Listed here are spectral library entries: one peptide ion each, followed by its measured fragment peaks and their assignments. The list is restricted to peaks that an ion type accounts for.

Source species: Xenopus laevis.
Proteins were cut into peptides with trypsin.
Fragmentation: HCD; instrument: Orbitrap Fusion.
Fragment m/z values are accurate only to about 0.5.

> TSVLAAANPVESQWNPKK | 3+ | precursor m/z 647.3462
pk 129.10 37.0 "y1-H2O", pk 161.02 30.2 "a2", pk 189.12 46.5 "b2", pk 270.11 76.4 "b3-H2O", pk 372.27 38.7 "y3", pk 401.20 12.4 "b4", pk 486.31 22.1 "y4", pk 558.30 15.4 "y9^2+", pk 606.92 76.1 "y10^2+", pk 664.30 28.3 "y11^2+"
pk 735.29 19.2 "y13^2+", pk 770.50 46.3 "y14^2+", pk 827.40 16.6 "y15^2+", pk 887.41 41.5 "y7", pk 888.42 21.4 "y7 13C", pk 1016.55 51.7 "y8", pk 1017.46 27.0 "y8 13C", pk 1115.60 13.1 "y9", pk 1212.61 100.0 "y10", pk 1213.54 53.6 "y10 13C"
Confidence: confident

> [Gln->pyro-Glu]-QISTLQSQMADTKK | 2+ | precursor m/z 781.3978
pk 129.11 91.3 "y1-H2O", pk 147.06 45.4 "y1", pk 284.17 17.1 "a3", pk 376.23 36.0 "y3", pk 395.19 87.9 "b4-H2O", pk 413.22 26.9 "b4", pk 508.16 43.2 "b5-H2O", pk 526.31 19.2 "b5", pk 562.28 33.9 "y5", pk 625.80 27.4 "y11^2+"
pk 669.46 21.5 "y12^2+", pk 693.38 30.9 "y6", pk 694.28 17.2 "y6 13C", pk 772.49 55.0 "p-H2O^2+", pk 821.42 24.9 "y7", pk 908.38 100.0 "y8", pk 909.40 30.5 "y8 13C", pk 1019.48 38.6 "y9-NH3", pk 1020.42 20.8 "y9-NH3 13C", pk 1036.49 60.1 "y9"
pk 1037.60 34.6 "y9 13C", pk 1149.53 17.5 "y10", pk 1150.68 14.0 "y10 13C"
Confidence: confident

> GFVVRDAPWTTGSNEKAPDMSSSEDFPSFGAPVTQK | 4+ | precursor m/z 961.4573
pk 130.04 11.9 "y1-NH3", pk 258.12 8.6 "y2-NH3", pk 376.22 19.8 "y3", pk 516.40 64.5 "y10^2+", pk 572.28 69.2 "y5", pk 573.27 16.1 "y5 13C", pk 643.41 13.5 "y6", pk 674.31 14.5 "b6", pk 700.27 41.2 "y7", pk 701.42 19.2 "y7 13C"
pk 745.30 23.7 "b7", pk 746.35 14.1 "b7 13C", pk 842.55 10.1 "y16^2+ or b8", pk 847.50 33.8 "y8", pk 848.45 12.7 "y8 13C", pk 909.14 32.0 "b17^2+", pk 934.43 30.9 "y9", pk 935.49 14.3 "y9 13C", pk 1015.13 36.2 "b19^2+", pk 1028.44 22.2 "b9"
pk 1029.42 16.1 "b9 13C", pk 1031.50 100.0 "y10", pk 1032.49 58.6 "y10 13C", pk 1129.62 13.4 "b10", pk 1158.69 14.5 "b22-H2O^2+", pk 1178.49 15.9 "y11 or y22^2+", pk 1230.63 11.1 "b11", pk 1333.34 77.6 "b25^2+", pk 1374.63 8.3 "b13", pk 1406.90 25.8 "b26^2+"
pk 1408.25 12.2 "y27^2+", pk 1489.59 7.2 "b28-H2O^2+"
Confidence: confident

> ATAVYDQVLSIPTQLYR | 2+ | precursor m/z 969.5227
pk 136.14 27.1 "imm Y", pk 155.07 11.0 "b2-H2O", pk 173.23 10.7 "b2", pk 175.12 21.5 "y1", pk 226.19 38.5 "b3-H2O", pk 244.14 21.5 "b3", pk 315.13 18.4 "a4", pk 343.13 20.5 "b4", pk 478.21 10.9 "a5", pk 506.22 12.8 "b5"
pk 663.35 10.7 "y5-NH3", pk 731.31 11.0 "b7-H2O", pk 749.36 9.0 "b7", pk 777.39 100.0 "y6", pk 778.36 37.0 "y6 13C", pk 848.36 10.5 "b8", pk 890.54 36.1 "y7", pk 977.43 50.5 "y8", pk 978.48 19.9 "y8 13C", pk 1090.65 73.2 "y9"
pk 1091.46 37.3 "y9 13C", pk 1189.64 25.5 "y10", pk 1190.66 22.0 "y10 13C", pk 1317.88 16.6 "y11", pk 1432.85 29.8 "y12", pk 1433.91 15.3 "y12 13C", pk 1595.81 22.6 "y13", pk 1596.87 19.5 "y13 13C"
Confidence: confident

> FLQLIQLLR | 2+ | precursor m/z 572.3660
pk 175.12 32.3 "y1", pk 233.09 93.3 "a2", pk 260.99 31.5 "b2", pk 288.22 12.8 "y2", pk 389.21 31.7 "b3", pk 390.24 9.5 "b3 13C", pk 401.19 25.3 "y3", pk 402.29 5.5 "y3 13C", pk 512.36 11.5 "y4-NH3", pk 529.31 48.8 "y4"
pk 530.33 22.4 "y4 13C", pk 563.50 8.1 "p-H2O^2+", pk 642.40 84.2 "y5", pk 643.42 28.9 "y5 13C", pk 755.47 100.0 "y6", pk 756.46 41.9 "y6 13C", pk 865.51 5.6 "y7-H2O", pk 866.52 20.0 "y7-NH3", pk 867.56 12.2 "y7-NH3 13C", pk 883.54 99.5 "y7"
pk 996.63 12.1 "y8", pk 997.62 3.7 "y8 13C"
Confidence: confident